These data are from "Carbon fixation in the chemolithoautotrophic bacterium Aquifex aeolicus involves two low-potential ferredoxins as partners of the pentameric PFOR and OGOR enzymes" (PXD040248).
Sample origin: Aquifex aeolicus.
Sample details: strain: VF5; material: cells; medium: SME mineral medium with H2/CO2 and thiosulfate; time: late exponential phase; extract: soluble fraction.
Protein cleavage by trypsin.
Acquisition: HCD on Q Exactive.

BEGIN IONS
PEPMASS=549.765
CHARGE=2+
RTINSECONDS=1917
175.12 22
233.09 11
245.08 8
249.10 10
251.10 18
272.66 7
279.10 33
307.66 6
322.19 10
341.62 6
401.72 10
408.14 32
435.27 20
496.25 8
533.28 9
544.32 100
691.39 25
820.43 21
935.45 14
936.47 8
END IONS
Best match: YDEFPGSKR, 99%
Modified residues: none
Bond coverage: 4 of 8
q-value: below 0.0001
From protein: Glutamate synthase [NADPH] large chain (gltB, O67512)
Position in protein: 1188-1196
Organism: Aquifex aeolicus
Measured neutral mass: 1097.515 Da
Stretches of unproven order: Y1-D2, P5-K8
Fragment matches: [(175.12, "y1"), (245.08, "int(DE)"), (251.10, "a2"), (272.66, "y5^2+"), (279.10, "b2"), (401.72, "y7-H2O^2+"), (408.14, "b3"), (544.32, "y5"), (691.39, "y6"), (820.43, "y7")]